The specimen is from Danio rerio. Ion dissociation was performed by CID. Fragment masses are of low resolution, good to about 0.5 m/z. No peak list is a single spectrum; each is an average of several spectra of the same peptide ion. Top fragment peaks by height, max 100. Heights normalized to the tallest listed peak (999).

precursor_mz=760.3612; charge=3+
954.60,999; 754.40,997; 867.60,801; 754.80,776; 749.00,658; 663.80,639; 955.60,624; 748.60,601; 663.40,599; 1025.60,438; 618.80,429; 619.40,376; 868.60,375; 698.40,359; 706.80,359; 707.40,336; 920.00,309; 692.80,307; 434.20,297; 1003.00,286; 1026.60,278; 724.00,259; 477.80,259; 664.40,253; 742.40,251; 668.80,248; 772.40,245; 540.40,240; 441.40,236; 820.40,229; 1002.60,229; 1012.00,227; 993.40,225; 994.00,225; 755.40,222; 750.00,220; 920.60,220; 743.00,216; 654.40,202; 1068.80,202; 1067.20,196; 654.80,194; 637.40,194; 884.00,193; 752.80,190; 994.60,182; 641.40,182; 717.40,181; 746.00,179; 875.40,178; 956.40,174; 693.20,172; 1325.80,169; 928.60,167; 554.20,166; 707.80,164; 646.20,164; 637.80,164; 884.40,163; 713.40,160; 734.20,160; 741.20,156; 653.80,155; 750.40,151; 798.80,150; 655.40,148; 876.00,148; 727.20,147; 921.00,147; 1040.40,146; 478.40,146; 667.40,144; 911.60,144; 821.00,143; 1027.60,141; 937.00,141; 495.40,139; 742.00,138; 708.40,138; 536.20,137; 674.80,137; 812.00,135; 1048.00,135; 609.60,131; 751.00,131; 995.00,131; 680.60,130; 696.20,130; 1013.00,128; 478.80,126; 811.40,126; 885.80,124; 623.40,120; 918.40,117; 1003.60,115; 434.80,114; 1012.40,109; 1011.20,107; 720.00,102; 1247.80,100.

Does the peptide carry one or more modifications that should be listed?
None to report.

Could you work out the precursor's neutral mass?
Using (m/z − 1.00728) × 3, the mass is 2278.062 Da.

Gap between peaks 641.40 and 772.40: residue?
The spacing of 131.00 matches methionine (M), whose residue mass is 131.04.

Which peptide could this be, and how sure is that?
1) ADAPSAQMSFTFASPTEVFFK (near certain, 99%)

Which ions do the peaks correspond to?
  441.40 y3 +FFK
  540.40 y4 +V
  867.60 y7 +PTE
  954.60 y8 +S
  1025.60 y9 +A
  637.40 y11++ +TF
  884.00 y15++
  641.40 b7
  772.40 b8 +M
  1325.80 b13
  663.40 b13++
  706.80 b14++ +S
  1067.20 b20++
  623.40 b7-H2O
  618.80 b12-H2O++
  868.60 y7 13C
  955.60 y8 13C
  1026.60 y9 13C

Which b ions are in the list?
b7, b8, b13, b14 and b20.

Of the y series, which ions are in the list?
y3, y4, y7, y8, y9, y11 and y15.

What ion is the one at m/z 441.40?
m/z 441.40 represents y3, namely the last 3 residues (FFK), charge 1+.

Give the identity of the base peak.
The signal at m/z 954.60 corresponds to y8, namely the last 8 residues (SPTEVFFK), charge 1+.